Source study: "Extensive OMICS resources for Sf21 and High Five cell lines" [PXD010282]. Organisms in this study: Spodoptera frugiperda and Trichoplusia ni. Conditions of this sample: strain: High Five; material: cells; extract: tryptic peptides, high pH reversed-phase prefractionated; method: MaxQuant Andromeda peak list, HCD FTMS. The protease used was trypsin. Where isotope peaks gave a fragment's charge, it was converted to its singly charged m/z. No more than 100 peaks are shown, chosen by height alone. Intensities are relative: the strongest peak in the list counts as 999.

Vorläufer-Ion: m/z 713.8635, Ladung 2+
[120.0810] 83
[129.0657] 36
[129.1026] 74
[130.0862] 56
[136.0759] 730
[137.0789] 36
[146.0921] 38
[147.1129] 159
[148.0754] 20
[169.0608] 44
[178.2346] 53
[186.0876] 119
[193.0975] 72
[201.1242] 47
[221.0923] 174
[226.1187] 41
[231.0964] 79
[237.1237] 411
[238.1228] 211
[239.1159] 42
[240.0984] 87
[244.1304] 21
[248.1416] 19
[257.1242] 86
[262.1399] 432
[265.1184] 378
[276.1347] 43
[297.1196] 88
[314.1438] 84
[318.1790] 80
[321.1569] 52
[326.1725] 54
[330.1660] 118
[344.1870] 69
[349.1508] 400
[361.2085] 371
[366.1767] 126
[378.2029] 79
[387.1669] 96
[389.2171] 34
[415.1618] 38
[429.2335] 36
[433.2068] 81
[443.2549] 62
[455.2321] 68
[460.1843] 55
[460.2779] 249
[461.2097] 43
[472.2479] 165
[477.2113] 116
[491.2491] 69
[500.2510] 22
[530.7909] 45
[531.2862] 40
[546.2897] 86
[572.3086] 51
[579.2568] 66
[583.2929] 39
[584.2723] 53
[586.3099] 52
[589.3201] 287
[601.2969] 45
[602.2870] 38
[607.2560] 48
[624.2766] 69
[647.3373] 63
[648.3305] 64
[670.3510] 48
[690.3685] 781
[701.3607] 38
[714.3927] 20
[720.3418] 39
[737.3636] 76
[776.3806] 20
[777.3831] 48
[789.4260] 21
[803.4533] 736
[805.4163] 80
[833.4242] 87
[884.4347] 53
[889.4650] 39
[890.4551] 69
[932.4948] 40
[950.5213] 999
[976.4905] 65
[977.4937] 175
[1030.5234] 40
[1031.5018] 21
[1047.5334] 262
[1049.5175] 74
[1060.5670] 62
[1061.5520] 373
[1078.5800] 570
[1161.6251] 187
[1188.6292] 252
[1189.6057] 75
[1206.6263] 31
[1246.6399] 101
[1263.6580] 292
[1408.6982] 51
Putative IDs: {"YGQQFLTEVVDK": "99%"}
Mods: none; Formula: C65H99N15O21; Monoisotopic mass: 1425.7140 Da; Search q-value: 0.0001; Source protein: Proteasome assembly chaperone 2 (LOC113499418, A0A7E5W500); Protein positions: 98-109; Observed mass: 1425.712 Da; Order taken from the database: none
Matched peaks: 120.0810 immonium F; 129.1026 y1-H2O; 130.0862 y1-NH3; 136.0759 immonium Y; 137.0789 immonium Y 13C; 147.1129 y1; 186.0876 internal GQ; 193.0975 a2; 221.0923 b2; 231.0964 internal TE; 244.1304 y2-H2O; 248.1416 internal QF-CO; 257.1242 internal QQ; 262.1399 y2; 276.1347 internal QF; 314.1438 internal GQQ; 321.1569 a3; 330.1660 internal TEV; 349.1508 b3; 361.2085 y3; 389.2171 internal QFL; 429.2335 internal TEVV; 443.2549 y4-NH3; 460.1843 b4-NH3; 460.2779 y4; 477.2113 b4; 491.2491 internal FLTE; 530.7909 y9-H2O++; 589.3201 y5; 607.2560 b5-NH3; 624.2766 b5; 690.3685 y6; 720.3418 b6-NH3; 737.3636 b6; 803.4533 y7; 950.5213 y8; 1060.5670 y9-H2O; 1061.5520 y9-NH3; 1078.5800 y9; 1188.6292 y10-H2O; 1189.6057 y10-NH3; 1246.6399 y11-NH3; 1263.6580 y11